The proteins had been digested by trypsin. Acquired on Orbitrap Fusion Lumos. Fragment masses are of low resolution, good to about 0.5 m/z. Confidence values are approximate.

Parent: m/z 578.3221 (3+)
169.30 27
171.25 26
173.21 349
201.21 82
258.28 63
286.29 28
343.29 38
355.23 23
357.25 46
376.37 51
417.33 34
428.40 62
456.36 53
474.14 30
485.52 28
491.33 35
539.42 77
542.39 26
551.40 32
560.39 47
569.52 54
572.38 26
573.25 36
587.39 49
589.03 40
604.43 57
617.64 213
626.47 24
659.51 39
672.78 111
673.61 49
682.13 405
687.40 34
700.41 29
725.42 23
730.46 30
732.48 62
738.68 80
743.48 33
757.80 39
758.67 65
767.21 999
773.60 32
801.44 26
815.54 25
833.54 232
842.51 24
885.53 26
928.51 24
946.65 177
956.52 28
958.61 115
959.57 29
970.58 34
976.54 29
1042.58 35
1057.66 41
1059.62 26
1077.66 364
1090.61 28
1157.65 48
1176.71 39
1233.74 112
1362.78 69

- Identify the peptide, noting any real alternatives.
  SIGIEGVMITKLDGTAK
Estimated probability: 99%

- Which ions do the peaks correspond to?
  a2 (173.21) | b2 (201.21) | b3 (258.28) | a4 (343.29) | y4 (376.37) | y8^2+ (417.33) | y5 (491.33) | y6-17 (587.39) | y11^2+ (589.03) | y6 (604.43) | y12^2+ (617.64) | y13-18^2+ (672.78) | y13^2+ (682.13) | y7 (732.48) | y14^2+ (738.68) | y15^2+ (767.21) | y8 (833.54) | y9 (946.65) | y10-18 (1059.62) | y10 (1077.66) | y11 (1176.71) | y12 (1233.74) | y13 (1362.78)

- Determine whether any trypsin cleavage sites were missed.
  Yes: after K11 (1 in all).